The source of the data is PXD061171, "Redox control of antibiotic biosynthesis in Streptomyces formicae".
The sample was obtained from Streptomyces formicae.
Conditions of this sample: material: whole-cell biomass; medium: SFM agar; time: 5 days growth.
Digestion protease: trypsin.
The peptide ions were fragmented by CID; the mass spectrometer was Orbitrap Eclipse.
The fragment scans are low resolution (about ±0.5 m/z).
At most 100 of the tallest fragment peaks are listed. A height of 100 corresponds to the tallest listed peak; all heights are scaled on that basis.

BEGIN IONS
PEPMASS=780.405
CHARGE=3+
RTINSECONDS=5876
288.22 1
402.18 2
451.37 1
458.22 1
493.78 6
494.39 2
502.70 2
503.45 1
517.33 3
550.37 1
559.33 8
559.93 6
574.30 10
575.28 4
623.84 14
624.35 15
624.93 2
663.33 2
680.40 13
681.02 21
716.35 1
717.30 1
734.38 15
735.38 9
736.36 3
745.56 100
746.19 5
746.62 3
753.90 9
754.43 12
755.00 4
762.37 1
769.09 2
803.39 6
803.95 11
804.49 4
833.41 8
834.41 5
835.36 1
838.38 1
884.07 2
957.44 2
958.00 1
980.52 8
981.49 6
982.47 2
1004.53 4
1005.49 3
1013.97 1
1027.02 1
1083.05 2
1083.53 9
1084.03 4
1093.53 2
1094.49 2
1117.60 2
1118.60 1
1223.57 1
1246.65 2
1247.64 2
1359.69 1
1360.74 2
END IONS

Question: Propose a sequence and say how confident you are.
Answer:
* (+304.21)-SLDDPTALELFVC(+57.02)GDNLR | 0.90

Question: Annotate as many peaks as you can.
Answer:
y6	734.38
b9++	623.84
b10++	680.40
y5	574.30
b17++	1083.53
b11++	753.90
y7	833.41
y8	980.52
y7 13C	834.41
b7	1004.53
y5 13C	575.28
b7 13C	1005.49
y4	517.33
y9	1093.53
b8	1117.60
y3	402.18
b9	1246.65
b8 13C	1118.60

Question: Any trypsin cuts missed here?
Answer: Missed sites: 0.